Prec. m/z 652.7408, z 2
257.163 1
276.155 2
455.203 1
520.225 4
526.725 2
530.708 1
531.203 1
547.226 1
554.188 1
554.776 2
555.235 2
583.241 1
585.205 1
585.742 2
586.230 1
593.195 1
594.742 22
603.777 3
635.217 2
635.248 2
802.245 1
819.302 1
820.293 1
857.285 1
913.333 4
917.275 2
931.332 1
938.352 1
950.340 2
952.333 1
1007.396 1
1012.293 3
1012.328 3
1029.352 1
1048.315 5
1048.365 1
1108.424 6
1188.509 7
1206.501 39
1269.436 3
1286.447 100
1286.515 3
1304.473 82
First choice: QKMDS[+79.9663]DEDEK
Chance of being right: 90%
Not ruled out: nothing close
Intensity explained: 33%
From protein: Protein IWS1 homolog (IWS1, Q96ST2)
Taxon: Homo sapiens
Identified fragments: precursor = 1304.473; y8 = 1048.315; y4 = 520.225; b8-NH3 = 1012.293; y5 = 635.248; y8-H3PO4 = 950.340; y2 = 276.155; y7 = 917.275; y6 = 802.245; y7-H3PO4 = 819.302; b2 = 257.163; b8-H3PO4 = 931.332

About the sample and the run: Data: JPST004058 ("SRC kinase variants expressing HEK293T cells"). Organism: Homo sapiens. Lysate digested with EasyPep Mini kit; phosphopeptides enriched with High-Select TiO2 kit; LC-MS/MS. Sample details: strain: HEK293T; material: cell lysate; extract: TiO2 phosphopeptide enrichment. Peptides were generated by digestion with trypsin.